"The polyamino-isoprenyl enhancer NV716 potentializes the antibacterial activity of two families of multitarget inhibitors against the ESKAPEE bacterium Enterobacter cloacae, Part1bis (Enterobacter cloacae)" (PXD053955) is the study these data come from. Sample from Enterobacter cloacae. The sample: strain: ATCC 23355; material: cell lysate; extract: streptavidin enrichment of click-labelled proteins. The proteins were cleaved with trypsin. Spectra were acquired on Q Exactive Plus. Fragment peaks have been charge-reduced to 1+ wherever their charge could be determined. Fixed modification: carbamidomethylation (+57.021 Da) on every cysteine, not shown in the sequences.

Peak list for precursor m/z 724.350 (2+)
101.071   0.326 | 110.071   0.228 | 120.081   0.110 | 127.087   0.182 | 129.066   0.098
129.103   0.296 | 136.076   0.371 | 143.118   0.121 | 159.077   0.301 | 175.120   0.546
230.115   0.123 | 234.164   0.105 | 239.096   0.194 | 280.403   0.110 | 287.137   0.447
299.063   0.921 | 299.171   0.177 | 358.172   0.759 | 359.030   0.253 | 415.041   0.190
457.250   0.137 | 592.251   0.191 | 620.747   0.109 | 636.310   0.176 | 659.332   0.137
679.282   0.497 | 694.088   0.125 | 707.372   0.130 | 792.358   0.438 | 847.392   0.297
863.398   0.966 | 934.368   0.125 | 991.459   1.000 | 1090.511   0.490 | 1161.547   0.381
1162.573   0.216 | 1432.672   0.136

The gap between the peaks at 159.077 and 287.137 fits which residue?
The observed gap, 128.060, agrees with the residue mass of glutamine (Q), 128.059.

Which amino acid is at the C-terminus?
R, arginine.

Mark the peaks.
175.120	y1 +R
592.251	y5
679.282	y6 +S
792.358	y7 +L
863.398	y8 +A
991.459	y9 +Q
1090.511	y10 +V
1161.547	y11 +A
159.077	b2 +SA
287.137	b3 +Q
358.172	b4 +A
636.310	y12-H2O++
299.171	int(QAV)
101.071	imm. Q

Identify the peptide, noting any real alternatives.
* SAQAVQALSACGER	firm, 99%

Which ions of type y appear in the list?
y1, y5, y6, y7, y8, y9, y10 and y11.